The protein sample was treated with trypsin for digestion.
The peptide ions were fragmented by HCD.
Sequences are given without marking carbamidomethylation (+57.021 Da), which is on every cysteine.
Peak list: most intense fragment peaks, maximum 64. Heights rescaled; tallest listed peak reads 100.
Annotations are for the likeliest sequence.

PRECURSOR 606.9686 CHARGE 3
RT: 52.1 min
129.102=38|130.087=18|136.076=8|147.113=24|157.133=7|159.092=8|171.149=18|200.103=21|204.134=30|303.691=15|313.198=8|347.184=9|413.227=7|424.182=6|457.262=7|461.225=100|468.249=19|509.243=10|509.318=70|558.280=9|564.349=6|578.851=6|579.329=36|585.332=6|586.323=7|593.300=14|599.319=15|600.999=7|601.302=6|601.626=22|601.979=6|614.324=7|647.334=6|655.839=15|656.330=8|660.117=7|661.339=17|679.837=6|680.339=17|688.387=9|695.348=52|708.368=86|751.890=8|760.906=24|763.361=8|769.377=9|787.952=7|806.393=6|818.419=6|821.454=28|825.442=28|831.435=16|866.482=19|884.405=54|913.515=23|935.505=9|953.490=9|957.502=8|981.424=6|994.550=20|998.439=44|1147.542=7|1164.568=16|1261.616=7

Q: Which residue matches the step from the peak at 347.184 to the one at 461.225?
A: The gap comes to 114.041. The residue that fits is asparagine (N), residue mass 114.043.

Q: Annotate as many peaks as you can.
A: {"y1 +K": 147.113, "y4 +ERF": 579.329, "y5 +E": 708.368, "y6 +L": 821.454, "y7 +N": 935.505, "y7++": 468.249, "y10 +GGD": 1164.568, "y11 +P": 1261.616, "y12++ +P": 679.837, "b2 +(carb)-FR": 347.184, "b3 +N": 461.225, "b4 +P": 558.280, "b7 +PGG": 769.377, "b8 +D": 884.405, "b9 +N": 998.439, "b13++": 763.361, "y1-H2O": 129.102, "y1-NH3": 130.087, "y10-NH3": 1147.542, "y14-NH3++": 806.393, "b9-NH3": 981.424, "internal-PPGGD": 424.182}

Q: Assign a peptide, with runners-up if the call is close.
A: (carb)-FRNPPGGDNLEERFK (99%)